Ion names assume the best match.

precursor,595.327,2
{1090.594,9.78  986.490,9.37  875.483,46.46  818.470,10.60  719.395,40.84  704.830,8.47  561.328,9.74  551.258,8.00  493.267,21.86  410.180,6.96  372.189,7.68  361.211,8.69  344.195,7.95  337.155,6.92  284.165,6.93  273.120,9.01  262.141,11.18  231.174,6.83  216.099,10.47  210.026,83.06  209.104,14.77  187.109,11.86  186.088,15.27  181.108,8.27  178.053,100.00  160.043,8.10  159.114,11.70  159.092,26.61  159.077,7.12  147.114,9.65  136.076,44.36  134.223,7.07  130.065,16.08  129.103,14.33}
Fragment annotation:
147.114  y1+ +K
262.141  y2+ +D
361.211  y3+ +V
561.328  y5+ +SL
719.395  y7+ +SA
818.470  y8+ +V
875.483  y9+ +G
1090.594  y11+ +SQ
187.109  b2+ +VS
372.189  b4+ +QG
129.103  y1-H2O+
493.267  y10-H2O++
159.114  a2+
344.195  a4+
273.120  SQG internal
Possible sequences:
#1 VSQGVSASLVDK [almost certain, 99%]
Modified residues: none; Cleavages seen: 9 of 11; Precursor neutral mass: 1188.639 Da; Order not shown by the fragments: S6-A7, S8-L9

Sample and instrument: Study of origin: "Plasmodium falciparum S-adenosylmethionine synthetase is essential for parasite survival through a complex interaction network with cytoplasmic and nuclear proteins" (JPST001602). Recorded for this sample: organism: Plasmodium falciparum; strain: NF54; extract: streptavidin pull-down of biotinylated proteins; method: nanoLC-MS/MS Orbitrap Exploris 480 DDA positive mode. The enzyme used for digestion was trypsin. Fragmented using HCD.